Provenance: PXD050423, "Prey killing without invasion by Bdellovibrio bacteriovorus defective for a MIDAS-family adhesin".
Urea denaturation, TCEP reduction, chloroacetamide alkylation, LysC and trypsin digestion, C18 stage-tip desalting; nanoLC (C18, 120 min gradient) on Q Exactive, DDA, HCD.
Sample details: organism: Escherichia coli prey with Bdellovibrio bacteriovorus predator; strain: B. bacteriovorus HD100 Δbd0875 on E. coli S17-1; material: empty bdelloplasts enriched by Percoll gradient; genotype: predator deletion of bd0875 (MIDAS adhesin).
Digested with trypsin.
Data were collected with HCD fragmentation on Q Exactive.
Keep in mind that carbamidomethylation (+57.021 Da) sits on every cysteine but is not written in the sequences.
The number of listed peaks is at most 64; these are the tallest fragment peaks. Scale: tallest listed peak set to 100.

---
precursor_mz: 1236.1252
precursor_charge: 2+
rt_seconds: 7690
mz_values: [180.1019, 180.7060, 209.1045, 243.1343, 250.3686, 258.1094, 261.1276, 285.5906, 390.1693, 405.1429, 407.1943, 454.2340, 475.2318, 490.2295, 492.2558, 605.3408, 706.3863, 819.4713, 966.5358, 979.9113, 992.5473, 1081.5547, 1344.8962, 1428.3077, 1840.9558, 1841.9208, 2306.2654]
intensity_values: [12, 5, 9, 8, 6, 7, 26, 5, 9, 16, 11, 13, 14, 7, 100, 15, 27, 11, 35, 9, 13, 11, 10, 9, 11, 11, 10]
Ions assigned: {"492.2558": "y4", "605.3408": "y5 +L", "706.3863": "y6 +T", "819.4713": "y7 +L", "966.5358": "y8 +F", "261.1276": "b2 +LM[+15.9949]", "390.1693": "b3 +E", "475.2318": "y4-NH3", "243.1343": "EL internal", "258.1094": "EQ internal", "405.1429": "M[+15.9949]EQ internal"}
ID: LM[+15.9949]EQITTSDELIDFLTLPGYR, probability 90%
Elemental formula: C110H175N25O37S
Theoretical neutral mass: 2470.2301 Da
Mass error: +2.3 ppm
Intensity explained: 63%
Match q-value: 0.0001
Neutral mass: 2470.236 Da
Order taken from the database: L1-M2, Q4-D13, P18-R21